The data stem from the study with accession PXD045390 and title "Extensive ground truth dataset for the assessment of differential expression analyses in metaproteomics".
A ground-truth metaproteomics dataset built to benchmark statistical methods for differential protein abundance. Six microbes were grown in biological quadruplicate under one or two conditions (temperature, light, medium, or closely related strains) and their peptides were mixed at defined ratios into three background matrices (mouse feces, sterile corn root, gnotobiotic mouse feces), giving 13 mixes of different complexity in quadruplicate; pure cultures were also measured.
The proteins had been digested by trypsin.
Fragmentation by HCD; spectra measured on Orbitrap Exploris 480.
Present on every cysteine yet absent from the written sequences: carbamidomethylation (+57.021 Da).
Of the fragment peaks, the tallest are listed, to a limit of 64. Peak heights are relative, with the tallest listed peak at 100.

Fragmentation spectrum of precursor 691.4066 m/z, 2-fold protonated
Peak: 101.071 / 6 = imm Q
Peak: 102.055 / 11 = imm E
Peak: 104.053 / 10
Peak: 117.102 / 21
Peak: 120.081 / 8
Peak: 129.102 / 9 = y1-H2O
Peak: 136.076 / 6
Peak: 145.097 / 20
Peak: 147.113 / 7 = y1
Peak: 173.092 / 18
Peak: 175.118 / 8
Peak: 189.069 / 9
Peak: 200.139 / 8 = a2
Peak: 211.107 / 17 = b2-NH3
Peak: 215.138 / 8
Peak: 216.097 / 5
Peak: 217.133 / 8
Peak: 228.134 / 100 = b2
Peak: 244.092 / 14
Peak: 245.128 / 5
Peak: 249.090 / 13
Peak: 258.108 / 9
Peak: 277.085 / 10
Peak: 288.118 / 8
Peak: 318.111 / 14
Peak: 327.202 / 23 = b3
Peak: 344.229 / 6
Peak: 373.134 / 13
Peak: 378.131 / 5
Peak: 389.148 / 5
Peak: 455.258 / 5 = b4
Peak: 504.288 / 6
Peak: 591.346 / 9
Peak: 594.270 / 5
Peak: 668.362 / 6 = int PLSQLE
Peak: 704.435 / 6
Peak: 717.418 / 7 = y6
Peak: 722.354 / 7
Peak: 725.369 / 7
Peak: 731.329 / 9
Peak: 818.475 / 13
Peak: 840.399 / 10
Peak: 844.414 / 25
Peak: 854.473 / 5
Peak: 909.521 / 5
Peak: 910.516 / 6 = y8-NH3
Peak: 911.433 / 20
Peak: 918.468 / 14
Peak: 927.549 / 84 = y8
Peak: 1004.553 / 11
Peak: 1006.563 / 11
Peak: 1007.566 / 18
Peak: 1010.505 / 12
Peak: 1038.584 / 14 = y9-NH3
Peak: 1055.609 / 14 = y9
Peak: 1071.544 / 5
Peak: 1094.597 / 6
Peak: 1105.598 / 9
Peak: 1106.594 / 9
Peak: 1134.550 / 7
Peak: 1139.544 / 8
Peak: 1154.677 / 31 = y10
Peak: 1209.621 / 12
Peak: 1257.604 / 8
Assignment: VQVQPLSQLELK 0.90
Explained intensity: 42%
Backbone bonds with an ion: 5 of 11
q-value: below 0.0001
Neutral mass: 1380.799 Da
Order taken from the database: V1-Q2, P5-L6, S7-L11
Probable second peptide in the scan: NEEVADFAAGFGR [z=2] - y1 175.118, b2 244.092, b3 373.134, y7 725.369, y8 840.399, y9 911.433, y10 1010.505, y11 1139.544